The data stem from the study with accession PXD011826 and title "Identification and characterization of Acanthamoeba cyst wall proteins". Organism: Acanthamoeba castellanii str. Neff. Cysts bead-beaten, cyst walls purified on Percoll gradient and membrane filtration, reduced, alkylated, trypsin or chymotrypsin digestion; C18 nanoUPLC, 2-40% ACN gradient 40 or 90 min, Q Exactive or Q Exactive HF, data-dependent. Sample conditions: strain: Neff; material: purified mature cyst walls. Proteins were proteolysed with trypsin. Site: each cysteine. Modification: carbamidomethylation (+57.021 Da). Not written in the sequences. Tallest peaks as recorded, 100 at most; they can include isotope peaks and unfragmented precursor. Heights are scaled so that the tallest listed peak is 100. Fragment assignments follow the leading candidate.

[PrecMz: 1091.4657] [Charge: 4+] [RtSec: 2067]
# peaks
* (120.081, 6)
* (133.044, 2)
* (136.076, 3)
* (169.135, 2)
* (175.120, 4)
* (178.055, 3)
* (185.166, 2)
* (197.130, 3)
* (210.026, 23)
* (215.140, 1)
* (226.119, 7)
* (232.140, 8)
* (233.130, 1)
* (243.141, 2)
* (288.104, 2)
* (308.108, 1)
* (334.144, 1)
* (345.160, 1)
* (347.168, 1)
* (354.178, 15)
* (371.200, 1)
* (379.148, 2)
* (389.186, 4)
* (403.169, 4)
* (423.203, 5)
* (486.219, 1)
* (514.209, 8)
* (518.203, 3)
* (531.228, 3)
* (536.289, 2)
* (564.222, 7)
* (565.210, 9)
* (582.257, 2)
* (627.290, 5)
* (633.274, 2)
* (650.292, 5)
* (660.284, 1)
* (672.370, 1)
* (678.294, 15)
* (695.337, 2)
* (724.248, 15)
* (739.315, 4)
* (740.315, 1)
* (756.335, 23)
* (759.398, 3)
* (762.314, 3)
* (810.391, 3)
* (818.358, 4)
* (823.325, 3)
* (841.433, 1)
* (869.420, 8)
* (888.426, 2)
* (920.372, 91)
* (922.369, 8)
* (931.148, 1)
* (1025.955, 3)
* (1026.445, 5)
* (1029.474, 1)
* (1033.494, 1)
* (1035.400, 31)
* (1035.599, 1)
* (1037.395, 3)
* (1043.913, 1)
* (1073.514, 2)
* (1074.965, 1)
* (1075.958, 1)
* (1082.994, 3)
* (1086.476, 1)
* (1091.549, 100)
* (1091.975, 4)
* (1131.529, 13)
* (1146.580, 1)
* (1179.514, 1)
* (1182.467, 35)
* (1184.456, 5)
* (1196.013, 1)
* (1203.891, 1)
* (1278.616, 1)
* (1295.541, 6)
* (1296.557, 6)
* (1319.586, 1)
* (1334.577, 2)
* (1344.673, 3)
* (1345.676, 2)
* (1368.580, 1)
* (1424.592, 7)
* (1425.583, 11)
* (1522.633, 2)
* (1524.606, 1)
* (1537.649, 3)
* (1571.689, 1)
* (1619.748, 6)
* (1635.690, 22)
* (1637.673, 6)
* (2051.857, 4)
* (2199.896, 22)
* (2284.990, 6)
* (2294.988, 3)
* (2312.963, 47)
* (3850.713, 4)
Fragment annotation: y8+ (920.372), b21+ (2312.963), y10+ (1182.467), y9+ (1035.400), int. PQQCIE (756.335), b20+ (2199.896), b6+ (678.294), int. PQQ (354.178), y6+ (724.248), y12+ iso1 (1425.583), b5+ (565.210), y2+ (232.140), int. PQQC (514.209), y12+ (1424.592), int. PQ (226.119), y5+ (564.222), F immonium (120.081), y11+ (1295.541), a21+ (2284.990), int. PQQCI (627.290), y1+ (175.120), b21-H2O+ (2294.988), y7+ (823.325), y17++ (1025.955), int. PV (197.130), y9++ (518.203), C(cam) immonium (133.044), int. PV-CO (169.135), b8+ (888.426), b3+ (334.144), int. FC (308.108), int. CAL (345.160), b6-H2O+ (660.284), y3+ (347.168)
Assignment: GEFCALPLGM[+15.9949]CGEDRGTCTAIPQQCIEIFDPVCGCDGR [good, 90%]
Mods: oxidation on M10
Formula: C178H280N52O62S7
Calculated mass: 4361.8401 Da
Bond coverage: 17 of 37
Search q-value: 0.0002
Source protein: Kazaltype serine protease inhibitor domain containing protein (ACA1_291590, L8HLQ2)
Neutral mass: 4361.834 Da
Order not shown by the fragments: G1-F3, C4-A5, P7-L8, G9-A20, P22-I26, G34-C35